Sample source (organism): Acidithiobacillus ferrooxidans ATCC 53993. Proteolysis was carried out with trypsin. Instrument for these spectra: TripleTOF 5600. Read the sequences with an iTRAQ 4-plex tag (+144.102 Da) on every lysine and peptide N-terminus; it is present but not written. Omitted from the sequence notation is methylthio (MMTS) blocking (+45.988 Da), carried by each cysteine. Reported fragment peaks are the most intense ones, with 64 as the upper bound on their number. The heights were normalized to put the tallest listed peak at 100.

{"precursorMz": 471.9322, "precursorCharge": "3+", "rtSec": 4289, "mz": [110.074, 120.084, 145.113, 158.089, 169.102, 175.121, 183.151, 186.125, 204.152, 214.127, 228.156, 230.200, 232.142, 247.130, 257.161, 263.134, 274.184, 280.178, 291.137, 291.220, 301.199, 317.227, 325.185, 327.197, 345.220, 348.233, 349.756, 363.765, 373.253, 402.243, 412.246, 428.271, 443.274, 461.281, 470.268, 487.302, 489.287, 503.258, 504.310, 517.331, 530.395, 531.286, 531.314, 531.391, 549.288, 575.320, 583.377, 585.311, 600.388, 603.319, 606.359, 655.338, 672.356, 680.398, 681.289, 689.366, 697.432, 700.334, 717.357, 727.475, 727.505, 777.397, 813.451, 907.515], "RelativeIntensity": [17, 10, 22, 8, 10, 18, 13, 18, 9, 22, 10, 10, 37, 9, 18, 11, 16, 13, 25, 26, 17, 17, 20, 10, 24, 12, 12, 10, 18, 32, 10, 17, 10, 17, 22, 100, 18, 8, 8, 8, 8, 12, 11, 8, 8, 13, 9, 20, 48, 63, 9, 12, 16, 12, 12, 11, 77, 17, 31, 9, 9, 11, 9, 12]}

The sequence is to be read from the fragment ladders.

The 3+ precursor ion, m/z 471.9322, has neutral mass 1412.775 Da.

Take water plus a proton (19.018) as the start and read the y series from the C-terminus:
y1 175.121: +156.103 = R
y2 274.184: +99.063 = V
y3 373.253: +99.069 = V
y4 487.302: +114.049 = N
y5 600.388: +113.086 = L/I
y6 697.432: +97.044 = P
The whole peptide (MH+) lies 716.35 above the last y ion, matching a gap (residues unknown)

b ladder, starting at 1.007 for a proton, read from the N-terminus:
b1 232.142: +231.135 = S with the terminal +144.10
b2 345.220: +113.078 = L/I
b3 402.243: +57.023 = G
b4 489.287: +87.044 = S
b5 603.319: +114.032 = N
b6 717.357: +114.038 = N

Peptide matched to the spectrum: SLGSNNPINVVR, computed mass 1412.786 Da. The masses do not tell L from I, so that choice is not read from the ladders.

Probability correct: 0.99
Fragment ions:
* 175.121 = y1
* 274.184 = y2
* 373.253 = y3
* 487.302 = y4
* 600.388 = y5
* 697.432 = y6
* 232.142 = b1
* 345.220 = b2
* 402.243 = b3
* 489.287 = b4
* 603.319 = b5
* 717.357 = b6
* 158.089 = y1-NH3
* 257.161 = y2-NH3
* 470.268 = y4-NH3
* 680.398 = y6-NH3
* 585.311 = b5-H2O
* 700.334 = b6-NH3
* 317.227 = a2
* 461.281 = a4
* 575.320 = a5
* 689.366 = a6
* 325.185 = internal NPI